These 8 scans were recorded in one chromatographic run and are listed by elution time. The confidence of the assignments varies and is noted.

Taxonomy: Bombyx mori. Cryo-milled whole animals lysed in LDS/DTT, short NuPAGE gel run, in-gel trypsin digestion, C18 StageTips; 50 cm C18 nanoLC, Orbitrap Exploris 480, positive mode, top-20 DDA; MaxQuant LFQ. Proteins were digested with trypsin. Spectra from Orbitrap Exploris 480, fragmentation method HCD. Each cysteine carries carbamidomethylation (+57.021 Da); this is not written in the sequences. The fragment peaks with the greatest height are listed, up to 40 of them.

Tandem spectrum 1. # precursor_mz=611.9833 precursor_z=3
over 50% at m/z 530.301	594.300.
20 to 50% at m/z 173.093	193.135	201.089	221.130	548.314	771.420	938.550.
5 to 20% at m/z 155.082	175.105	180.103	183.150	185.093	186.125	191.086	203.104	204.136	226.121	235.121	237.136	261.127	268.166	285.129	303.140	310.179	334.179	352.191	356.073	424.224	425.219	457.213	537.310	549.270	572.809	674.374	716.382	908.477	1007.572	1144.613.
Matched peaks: -
Plausible peptides: none found
Precursor neutral mass: 1832.928 Da

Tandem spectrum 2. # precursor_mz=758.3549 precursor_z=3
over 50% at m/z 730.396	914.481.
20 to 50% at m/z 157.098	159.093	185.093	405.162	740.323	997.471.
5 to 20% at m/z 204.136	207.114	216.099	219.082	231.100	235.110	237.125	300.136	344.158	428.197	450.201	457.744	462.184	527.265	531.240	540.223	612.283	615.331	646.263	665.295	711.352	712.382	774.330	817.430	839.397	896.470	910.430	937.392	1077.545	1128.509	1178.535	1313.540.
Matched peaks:
204.136: y(2) +GK
730.396: y(6)
817.430: y(7) +S
914.481: y(8) +P
457.744: y(8)^2
1077.545: y(9) +Y
235.110: b(2) +FS
450.201: b(4) +SQ
665.295: b(6) +SQ
896.470: y(8)-H2O
207.114: a(2)
157.098: VG internal
185.093: PS internal
216.099: SQ internal
300.136: PW[Oxidation] internal
344.158: QSQ internal
428.197: PW[Oxidation]Q internal
527.265: PW[Oxidation]QV internal
612.283: PSPW[Oxidation]Q internal
711.352: PSPW[Oxidation]QV internal
159.093: imm(W)
Plausible peptides:
1. FSSQSQSTGGQTYPSPW[Oxidation]QVGK (speculative)
2. FSSQSQSTGGQTYPSP[Oxidation]WQVGK (speculative)
These differ only in where the modification sits.
Precursor neutral mass: 2272.043 Da

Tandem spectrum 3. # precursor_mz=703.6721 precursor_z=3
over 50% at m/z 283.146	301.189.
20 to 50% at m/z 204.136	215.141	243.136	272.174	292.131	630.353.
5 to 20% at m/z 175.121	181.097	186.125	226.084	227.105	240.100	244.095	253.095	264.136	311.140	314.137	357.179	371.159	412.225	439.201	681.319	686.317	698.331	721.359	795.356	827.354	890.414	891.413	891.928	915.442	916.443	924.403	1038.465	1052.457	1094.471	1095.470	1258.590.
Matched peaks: -
Plausible peptides: not identified
Precursor neutral mass: 2107.994 Da

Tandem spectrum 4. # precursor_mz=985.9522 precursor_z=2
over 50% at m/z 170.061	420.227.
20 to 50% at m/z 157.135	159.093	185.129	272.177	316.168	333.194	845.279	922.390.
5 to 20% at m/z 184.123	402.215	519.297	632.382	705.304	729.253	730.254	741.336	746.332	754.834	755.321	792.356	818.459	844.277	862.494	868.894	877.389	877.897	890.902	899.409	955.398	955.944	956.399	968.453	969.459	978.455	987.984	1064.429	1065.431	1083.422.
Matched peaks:
333.194: y(2) +WK
420.227: y(3) +S
519.297: y(4) +V
632.382: y(5) +L
185.129: b(2) +IA
729.253: b(7)
844.277: b(8) +D
316.168: y(2)-NH3
402.215: y(3)-H2O
157.135: a(2)
159.093: imm(W)
Plausible peptides:
1. IAYGDGVDKHTELVSWK with an iron(III) ion in place of three protons (+52.911 Da) (unlocalised) (tentative)
Precursor neutral mass: 1969.890 Da

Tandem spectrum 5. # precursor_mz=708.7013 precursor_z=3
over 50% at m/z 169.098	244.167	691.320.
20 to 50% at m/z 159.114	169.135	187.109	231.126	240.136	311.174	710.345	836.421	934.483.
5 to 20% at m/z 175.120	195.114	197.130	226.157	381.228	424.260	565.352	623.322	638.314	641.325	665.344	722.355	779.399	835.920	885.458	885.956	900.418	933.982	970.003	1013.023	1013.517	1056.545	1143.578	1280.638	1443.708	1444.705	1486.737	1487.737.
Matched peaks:
244.167: y(2) +PK
381.228: y(3) +H
565.352: y(5) +LA
1056.545: y(9)
1143.578: y(10) +S
1280.638: y(11) +H
1443.708: y(12) +Y
722.355: y(12)^2
835.920: y(14)^2 +NL
885.458: y(15)^2 +V
933.982: y(16)^2 +P
1013.023: y(18)^2 +SA
187.109: b(2) +VS
226.157: y(2)-H2O
169.098: b(2)-H2O
240.136: b(3)-H2O
159.114: a(2)
169.135: PV-CO internal
197.130: PV internal
311.174: PVN internal
424.260: PVNL internal
836.421: y(14)^2 iso1
885.956: y(15)^2 iso1
934.483: y(16)^2 iso1
1013.517: y(18)^2 iso1
1444.705: y(12) iso1
Plausible peptides:
1. VSAPVNLYHSHD[Dehydrated]AWLAHPK (fair)
2. VSAPVNLYHS[Dehydrated]HDAWLAHPK (speculative)
These differ only in where the modification sits.
Protein match: Egg-specific protein (693022, Q17219)
Precursor neutral mass: 2123.082 Da

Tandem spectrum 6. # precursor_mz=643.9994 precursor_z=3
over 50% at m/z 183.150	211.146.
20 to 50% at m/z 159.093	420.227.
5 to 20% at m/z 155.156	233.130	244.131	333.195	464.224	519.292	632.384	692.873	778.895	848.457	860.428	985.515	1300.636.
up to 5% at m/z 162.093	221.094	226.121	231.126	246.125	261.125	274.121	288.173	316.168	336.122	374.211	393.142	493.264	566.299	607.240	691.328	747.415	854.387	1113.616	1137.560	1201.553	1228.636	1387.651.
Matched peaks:
333.195: y(2) +WK
420.227: y(3) +S
519.292: y(4) +V
632.384: y(5) +L
747.415: y(6) +D
848.457: y(7) +T
985.515: y(8) +H
493.264: y(8)^2
1113.616: y(9) +K
1228.636: y(10) +D
692.873: y(12)^2 +GV
778.895: y(14)^2 +GD
860.428: y(15)^2 +Y
211.146: b(2) +[Delta:H(2)C(2)]-IA
374.211: b(3) +Y
316.168: y(2)-NH3
183.150: a(2)
221.094: YG internal
244.131: DK internal
246.125: SW-CO internal
274.121: SW internal
336.122: YGD internal
393.142: YGDG internal
159.093: imm(W)
Plausible peptides:
1. [Delta:H(2)C(2)]-IAYGDGVDKHTDLVSWK (good)
Bond coverage: 12 of 16
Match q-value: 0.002
Protein match: Low molecular mass lipoprotein PBMHP-12 (P09335)
Precursor neutral mass: 1928.976 Da

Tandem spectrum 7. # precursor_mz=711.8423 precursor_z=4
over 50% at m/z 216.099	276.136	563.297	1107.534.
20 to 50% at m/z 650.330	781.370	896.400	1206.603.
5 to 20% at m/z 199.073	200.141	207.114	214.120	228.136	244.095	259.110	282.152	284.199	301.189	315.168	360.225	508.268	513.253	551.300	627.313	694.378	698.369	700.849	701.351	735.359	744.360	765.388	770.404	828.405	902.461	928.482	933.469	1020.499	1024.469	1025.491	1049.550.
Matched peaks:
563.297: y(4)
282.152: y(4)^2
650.330: y(5) +S
781.370: y(6) +M
896.400: y(7) +D
1024.469: y(8) +Q
284.199: b(3) +AIV
694.378: b(7)
1025.491: b(10) +PD[Dehydrated]H
513.253: b(10)^2
627.313: b(12)^2 +VE
700.849: b(13)^2 +F
744.360: b(14)^2 +S
735.359: b(14)-H2O^2
828.405: b(16)-H2O^2
701.351: b(13)^2 iso1
Plausible peptides:
1. AIVMAHAPD[Dehydrated]HVEFSVSFQDMSPQYR (speculative)
Precursor neutral mass: 2843.340 Da

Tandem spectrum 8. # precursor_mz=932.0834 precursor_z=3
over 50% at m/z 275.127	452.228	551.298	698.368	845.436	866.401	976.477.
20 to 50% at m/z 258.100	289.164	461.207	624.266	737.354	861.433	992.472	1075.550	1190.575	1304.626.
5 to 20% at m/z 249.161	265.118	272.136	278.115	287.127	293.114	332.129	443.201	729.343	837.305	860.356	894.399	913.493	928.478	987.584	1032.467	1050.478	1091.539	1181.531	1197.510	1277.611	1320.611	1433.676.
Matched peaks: -
Plausible peptides: unassigned
Precursor neutral mass: 2793.228 Da